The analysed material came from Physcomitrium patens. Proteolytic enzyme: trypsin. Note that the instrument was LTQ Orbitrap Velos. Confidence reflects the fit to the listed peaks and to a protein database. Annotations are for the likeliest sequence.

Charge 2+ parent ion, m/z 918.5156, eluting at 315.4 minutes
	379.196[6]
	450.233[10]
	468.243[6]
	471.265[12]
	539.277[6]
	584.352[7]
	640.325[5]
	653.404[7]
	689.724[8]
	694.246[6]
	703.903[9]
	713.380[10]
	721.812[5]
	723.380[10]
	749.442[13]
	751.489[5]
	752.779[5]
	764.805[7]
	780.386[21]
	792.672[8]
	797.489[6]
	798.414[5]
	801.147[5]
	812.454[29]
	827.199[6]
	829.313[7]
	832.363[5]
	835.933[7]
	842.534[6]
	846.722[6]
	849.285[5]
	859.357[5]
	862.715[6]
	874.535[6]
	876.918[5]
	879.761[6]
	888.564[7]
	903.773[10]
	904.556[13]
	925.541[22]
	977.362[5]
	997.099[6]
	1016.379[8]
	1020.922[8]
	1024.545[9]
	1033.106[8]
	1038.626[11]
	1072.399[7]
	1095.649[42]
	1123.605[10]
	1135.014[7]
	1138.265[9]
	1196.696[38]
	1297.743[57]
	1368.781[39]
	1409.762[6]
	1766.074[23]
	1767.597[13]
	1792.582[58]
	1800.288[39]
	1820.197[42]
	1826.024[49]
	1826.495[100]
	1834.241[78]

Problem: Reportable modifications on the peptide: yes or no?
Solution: Yes, the peptide is modified: cyclisation to pyroglutamate on the N-terminus.

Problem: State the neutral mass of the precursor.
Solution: 1835.017 Da, from (m/z − 1.00728) × 2.

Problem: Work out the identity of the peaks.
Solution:
471.265	y4
584.352	y5 +L
812.454	y7 +VE
925.541	y8 +I
1038.626	y9 +L
1095.649	y10 +G
1196.696	y11 +T
1297.743	y12 +T
1368.781	y13 +A
468.243	b5
539.277	b6 +A
640.325	b7 +T
379.196	b4-H2O
450.233	b5-H2O
780.386	b9-H2O

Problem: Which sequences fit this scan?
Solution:
- [-17.0265]-QALTAATTGLIVELPQAR (very high)